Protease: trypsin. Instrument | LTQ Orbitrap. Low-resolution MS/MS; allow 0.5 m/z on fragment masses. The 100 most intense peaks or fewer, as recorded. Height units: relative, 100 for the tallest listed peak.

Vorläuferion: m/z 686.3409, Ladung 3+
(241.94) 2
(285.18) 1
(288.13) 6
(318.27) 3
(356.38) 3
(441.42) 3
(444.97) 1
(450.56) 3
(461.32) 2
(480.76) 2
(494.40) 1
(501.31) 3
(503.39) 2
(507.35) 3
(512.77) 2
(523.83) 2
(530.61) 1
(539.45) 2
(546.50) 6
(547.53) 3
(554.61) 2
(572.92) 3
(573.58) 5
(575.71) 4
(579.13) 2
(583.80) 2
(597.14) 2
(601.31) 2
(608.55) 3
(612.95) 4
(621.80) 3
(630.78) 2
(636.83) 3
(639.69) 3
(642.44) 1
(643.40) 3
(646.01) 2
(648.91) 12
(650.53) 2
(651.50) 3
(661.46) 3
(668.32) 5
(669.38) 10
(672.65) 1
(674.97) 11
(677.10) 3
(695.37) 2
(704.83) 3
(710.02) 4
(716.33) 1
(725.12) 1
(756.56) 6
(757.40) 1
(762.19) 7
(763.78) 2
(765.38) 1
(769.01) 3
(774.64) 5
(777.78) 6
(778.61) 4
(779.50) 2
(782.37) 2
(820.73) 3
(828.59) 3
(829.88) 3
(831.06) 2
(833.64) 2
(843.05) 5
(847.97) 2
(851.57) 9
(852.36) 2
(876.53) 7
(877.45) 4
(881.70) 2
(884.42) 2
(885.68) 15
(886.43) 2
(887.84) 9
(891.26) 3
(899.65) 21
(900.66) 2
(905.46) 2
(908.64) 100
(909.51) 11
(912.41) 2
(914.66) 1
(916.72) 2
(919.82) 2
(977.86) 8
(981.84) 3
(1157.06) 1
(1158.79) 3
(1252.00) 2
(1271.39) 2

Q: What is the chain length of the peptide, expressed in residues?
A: 16 residues in total.

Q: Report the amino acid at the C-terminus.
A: Arginine, i.e. R.

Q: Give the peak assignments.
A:
mz,ion
546.50,y(4)
661.46,y(5)
899.65,y(7)
851.57,y(13)^2
356.38,b(3)
503.39,b(4)
650.53,b(5)
1158.79,b(9)
756.56,b(12)^2
885.68,b(14)^2
908.64,b(7) or y(14)^2
547.53,y(4) isotope
900.66,y(7) isotope

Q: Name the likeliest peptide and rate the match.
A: LKNFFEEHLHTDEEIR (very strong, 99%)

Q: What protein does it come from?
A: Acireductone dioxygenase 2 (ARD2, Q10RE5), residues 92 to 107.

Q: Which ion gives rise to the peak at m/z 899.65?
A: The signal at m/z 899.65 corresponds to y(7), namely the last 7 residues (HTDEEIR), charge 1+.

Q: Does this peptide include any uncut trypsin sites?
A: missed=1; after K2.

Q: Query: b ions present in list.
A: b3, b4, b5, b9, b12 and b14.